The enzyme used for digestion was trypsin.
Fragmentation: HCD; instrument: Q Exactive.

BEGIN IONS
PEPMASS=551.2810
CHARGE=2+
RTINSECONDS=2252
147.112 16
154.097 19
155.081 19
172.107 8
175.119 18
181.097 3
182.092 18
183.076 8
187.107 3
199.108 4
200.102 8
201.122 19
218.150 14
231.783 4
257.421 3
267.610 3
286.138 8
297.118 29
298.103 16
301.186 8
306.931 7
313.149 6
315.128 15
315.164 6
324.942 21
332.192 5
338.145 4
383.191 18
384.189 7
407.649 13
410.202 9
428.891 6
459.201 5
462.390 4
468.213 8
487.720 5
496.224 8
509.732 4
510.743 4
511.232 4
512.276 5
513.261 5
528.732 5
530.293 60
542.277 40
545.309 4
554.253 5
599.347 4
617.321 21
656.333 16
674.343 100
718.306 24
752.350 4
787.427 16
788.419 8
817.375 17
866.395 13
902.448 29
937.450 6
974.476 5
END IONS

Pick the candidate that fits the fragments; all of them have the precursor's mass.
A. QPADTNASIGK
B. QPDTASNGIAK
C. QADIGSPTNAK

Answer: C, QADIGSPTNAK. Totals of matched b and y ions: 1 for A, 2 for B and 10 for C.

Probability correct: 0.99
Assigned peaks: [(147.11, "y1"), (218.15, "y2"), (332.19, "y3"), (530.29, "y5"), (617.32, "y6"), (674.34, "y7"), (787.43, "y8"), (902.45, "y9"), (200.10, "b2"), (315.13, "b3"), (201.12, "y2-NH3"), (315.16, "y3-NH3"), (512.28, "y5-H2O"), (513.26, "y5-NH3"), (656.33, "y7-H2O"), (182.09, "b2-H2O"), (183.08, "b2-NH3"), (297.12, "b3-H2O"), (298.10, "b3-NH3"), (410.20, "b4-H2O"), (468.21, "b5-NH3"), (554.25, "b6-H2O"), (752.35, "b8-H2O"), (866.40, "b9-H2O"), (172.11, "a2"), (542.28, "parent-H2O(2+)"), (181.10, "internal-PT-H2O"), (199.11, "internal-PT"), (286.14, "internal-DIG"), (313.15, "internal-PTN")]